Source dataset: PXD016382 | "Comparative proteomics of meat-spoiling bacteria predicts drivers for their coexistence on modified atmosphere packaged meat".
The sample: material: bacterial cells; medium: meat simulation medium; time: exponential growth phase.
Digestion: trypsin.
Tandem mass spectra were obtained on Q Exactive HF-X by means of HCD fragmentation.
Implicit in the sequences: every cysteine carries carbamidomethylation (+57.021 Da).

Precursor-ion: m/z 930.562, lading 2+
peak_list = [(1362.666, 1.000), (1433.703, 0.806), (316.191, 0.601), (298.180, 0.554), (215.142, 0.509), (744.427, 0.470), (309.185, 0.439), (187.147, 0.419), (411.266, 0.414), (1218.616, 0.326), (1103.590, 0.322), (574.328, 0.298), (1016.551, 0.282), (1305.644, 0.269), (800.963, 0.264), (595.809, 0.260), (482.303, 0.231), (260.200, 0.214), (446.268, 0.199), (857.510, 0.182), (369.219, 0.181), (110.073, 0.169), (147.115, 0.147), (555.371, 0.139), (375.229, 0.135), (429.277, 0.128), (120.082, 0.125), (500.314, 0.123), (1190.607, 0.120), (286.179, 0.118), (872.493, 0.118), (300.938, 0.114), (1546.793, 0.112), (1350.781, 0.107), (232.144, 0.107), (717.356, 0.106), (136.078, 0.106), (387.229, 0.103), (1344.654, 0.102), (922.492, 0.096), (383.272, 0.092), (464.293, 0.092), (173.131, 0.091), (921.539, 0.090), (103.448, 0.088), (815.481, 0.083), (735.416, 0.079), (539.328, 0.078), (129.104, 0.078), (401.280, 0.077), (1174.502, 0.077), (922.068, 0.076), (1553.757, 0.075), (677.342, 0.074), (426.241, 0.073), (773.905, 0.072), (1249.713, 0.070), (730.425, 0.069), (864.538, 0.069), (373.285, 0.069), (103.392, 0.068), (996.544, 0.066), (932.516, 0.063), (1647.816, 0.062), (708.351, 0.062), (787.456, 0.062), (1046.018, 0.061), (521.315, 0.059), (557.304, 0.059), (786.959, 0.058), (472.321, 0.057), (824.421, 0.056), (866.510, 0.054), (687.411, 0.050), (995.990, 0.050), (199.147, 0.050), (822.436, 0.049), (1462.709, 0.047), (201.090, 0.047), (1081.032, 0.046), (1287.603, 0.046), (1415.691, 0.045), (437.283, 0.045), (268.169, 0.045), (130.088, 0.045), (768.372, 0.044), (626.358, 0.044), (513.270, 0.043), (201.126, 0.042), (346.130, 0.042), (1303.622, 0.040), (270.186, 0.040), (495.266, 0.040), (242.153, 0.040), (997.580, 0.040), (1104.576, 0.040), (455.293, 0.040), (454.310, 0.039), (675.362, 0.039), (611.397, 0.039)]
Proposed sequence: VVICTGRPLPGVTHLLK (confidence 0.90)
Intensity explained: 15% | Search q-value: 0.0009 | Source protein: Sugar-phosphatase (yidA, A0AAW9JZ61) | Organism: Carnobacterium maltaromaticum | Precursor neutral mass: 1859.109 Da
Fragment ions: {"imm H": 110.073, "y1-H2O": 129.104, "y1-NH3": 130.088, "y1": 147.115, "b2": 199.147, "y2": 260.200, "y3": 373.285, "y5": 611.397, "b14-H2O++": 735.416, "b14++": 744.427, "b15++": 800.963, "b16++": 857.510, "y8": 864.538, "b12": 1249.713, "b13": 1350.781}
Likely interfering peptide: TLTIAGSDSSGGAGIQADLK, 2+, precursor 931.49. Ions: b2 215.142, b3 316.191, y3 375.229, b4 429.277, y4 446.268, b5 500.314, y5 574.328, y6 687.411, y9 872.493, y11 1016.551, y12 1103.590, y13 1218.616, y14 1305.644, y15 1362.666, y16 1433.703, y17 1546.793